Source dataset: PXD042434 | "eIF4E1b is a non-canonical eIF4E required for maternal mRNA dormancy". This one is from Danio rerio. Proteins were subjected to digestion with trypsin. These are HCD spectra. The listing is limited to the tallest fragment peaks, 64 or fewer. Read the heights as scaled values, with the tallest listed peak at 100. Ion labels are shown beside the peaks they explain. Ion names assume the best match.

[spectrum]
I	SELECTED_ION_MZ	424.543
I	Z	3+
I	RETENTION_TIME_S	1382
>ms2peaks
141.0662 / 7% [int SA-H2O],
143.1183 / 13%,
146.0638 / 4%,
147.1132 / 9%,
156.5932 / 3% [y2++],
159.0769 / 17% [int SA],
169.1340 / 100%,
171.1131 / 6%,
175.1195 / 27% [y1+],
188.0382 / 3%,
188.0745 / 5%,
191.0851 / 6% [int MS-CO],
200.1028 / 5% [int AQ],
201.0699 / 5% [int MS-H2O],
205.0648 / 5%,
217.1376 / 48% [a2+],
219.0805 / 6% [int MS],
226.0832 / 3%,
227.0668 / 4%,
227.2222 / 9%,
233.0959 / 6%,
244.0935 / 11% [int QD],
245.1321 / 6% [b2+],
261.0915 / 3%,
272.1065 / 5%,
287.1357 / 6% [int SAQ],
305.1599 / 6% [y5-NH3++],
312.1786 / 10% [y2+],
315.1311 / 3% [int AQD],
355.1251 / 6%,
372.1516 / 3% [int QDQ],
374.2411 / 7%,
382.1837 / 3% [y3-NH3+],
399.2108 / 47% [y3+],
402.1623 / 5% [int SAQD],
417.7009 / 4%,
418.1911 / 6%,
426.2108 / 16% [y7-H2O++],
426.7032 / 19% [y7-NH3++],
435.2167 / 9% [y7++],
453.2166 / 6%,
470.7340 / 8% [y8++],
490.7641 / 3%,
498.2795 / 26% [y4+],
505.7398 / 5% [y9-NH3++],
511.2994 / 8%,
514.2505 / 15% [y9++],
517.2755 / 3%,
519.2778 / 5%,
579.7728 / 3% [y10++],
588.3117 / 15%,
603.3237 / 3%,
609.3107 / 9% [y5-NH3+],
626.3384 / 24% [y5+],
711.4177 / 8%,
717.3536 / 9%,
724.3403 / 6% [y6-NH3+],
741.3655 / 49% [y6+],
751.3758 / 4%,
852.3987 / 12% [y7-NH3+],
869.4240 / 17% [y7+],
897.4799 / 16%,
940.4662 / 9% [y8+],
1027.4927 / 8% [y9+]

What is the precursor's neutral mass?
The calculation (m/z − 1.00728) × 3 returns 1270.607 Da.

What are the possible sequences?
1) LMSAQDQVSHR	99%
Probable co-eluting peptide: VAGM[Oxidation]GESLHGAVK (3+, m/z 424.55): y1+ at 147.1132, b2+ at 171.1131, y4+ at 374.2411, y5+ at 511.2994, y7+ at 711.4177, y9+ at 897.4799